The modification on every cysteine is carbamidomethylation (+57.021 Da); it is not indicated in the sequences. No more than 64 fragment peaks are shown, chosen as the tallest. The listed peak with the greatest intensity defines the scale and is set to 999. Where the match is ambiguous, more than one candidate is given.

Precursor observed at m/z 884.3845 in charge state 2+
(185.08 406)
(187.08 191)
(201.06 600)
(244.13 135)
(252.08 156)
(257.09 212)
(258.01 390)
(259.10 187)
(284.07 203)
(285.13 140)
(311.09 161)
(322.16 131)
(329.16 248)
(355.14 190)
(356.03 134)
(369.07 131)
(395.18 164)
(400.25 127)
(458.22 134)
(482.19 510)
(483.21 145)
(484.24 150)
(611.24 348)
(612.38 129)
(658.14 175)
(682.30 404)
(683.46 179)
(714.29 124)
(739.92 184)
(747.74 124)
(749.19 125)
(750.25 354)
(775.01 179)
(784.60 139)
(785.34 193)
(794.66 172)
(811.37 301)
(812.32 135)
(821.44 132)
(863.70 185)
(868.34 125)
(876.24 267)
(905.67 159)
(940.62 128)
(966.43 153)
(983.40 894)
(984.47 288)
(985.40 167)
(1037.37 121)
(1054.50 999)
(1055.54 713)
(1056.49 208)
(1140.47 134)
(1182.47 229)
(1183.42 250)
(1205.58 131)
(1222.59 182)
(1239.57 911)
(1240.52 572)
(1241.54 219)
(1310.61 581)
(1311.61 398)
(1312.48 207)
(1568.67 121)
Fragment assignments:
1054.50 → y9
1239.57 → y11
983.40 → y8
1055.54 → y9 isotope
201.06 → b2
1310.61 → y12
1240.52 → y11 isotope
482.19 → y3
185.08 → y1
682.30 → y5
1311.61 → y12 isotope
611.24 → y4
811.37 → y6
984.47 → y8 isotope
329.16 → b4
1182.47 → y10
785.34 → b9
739.92 → y14-18^2+
683.46 → y5 isotope
311.09 → b4-18
966.43 → y8-17
483.21 → y3 isotope
784.60 → y15^2+
812.32 → y6 isotope
244.13 → a3
1140.47 → b13-17
458.22 → b5
322.16 → y2
612.38 → y4 isotope
868.34 → b10-18
714.29 → b8
Putative peptide: AEAGEAGQATAEAECHR(+10)
Probability correct: 99%
Monoisotopic mass: 1766.7517 Da
Intensity explained: 64%
Backbone bonds with an ion: 13 of 16
Protein match: Probable bifunctional dTTP/UTP pyrophosphatase/methyltransferase protein (ASMTL, O95671)
Residues: 260-276
Neutral mass: 1766.754 Da

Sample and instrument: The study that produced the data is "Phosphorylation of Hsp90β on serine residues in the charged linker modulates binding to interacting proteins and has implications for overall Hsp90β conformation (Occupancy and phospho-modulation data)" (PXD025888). Sample species: Homo sapiens. The instrument was Orbitrap Fusion. Expect fragment mass errors of up to 0.5 m/z.